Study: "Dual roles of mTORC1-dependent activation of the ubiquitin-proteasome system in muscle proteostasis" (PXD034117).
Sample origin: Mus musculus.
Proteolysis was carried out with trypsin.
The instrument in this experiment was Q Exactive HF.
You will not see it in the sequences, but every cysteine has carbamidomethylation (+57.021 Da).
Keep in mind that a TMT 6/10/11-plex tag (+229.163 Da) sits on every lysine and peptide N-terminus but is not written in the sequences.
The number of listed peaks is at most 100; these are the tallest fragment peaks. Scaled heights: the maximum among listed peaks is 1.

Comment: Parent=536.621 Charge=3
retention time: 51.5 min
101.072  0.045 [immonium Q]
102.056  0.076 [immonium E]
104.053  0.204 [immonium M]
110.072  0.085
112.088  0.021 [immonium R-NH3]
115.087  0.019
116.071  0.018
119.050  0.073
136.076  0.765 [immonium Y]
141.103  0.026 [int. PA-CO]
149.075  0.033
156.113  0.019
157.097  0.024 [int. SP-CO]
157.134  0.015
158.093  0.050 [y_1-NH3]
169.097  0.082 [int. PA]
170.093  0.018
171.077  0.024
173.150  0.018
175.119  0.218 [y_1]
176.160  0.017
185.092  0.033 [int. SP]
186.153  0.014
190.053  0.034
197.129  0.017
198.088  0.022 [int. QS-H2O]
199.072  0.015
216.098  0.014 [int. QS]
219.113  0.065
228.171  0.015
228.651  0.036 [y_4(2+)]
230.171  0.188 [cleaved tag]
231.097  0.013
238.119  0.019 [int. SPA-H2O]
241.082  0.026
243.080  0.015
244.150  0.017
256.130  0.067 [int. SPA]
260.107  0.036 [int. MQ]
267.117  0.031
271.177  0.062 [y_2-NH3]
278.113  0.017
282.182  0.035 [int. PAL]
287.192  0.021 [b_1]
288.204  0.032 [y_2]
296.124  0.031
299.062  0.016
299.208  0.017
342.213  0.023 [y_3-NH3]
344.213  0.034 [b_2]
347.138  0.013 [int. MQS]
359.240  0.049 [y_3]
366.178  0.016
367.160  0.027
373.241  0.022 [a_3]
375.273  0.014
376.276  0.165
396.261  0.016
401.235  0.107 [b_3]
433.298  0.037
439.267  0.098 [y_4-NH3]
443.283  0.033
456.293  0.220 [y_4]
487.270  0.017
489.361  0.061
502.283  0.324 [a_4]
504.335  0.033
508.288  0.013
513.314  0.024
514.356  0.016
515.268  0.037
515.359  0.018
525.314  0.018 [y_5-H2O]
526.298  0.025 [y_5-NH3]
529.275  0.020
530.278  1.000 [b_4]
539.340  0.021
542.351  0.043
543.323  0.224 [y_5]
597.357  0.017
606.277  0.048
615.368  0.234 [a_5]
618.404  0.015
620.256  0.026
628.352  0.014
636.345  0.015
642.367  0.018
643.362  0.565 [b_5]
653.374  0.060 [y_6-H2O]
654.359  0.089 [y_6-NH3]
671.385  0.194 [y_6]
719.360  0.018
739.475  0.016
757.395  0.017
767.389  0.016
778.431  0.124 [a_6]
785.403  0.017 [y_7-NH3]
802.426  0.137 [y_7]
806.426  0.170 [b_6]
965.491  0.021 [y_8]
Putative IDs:
- GGGELYMQSPALR [0.99]
Mods: only the fixed ones
Cleavages seen: 12 of 12
Protein match: Obscurin (Obscn, A2AAJ9)
Protein positions: 7142-7154
Observed mass: 1606.841 Da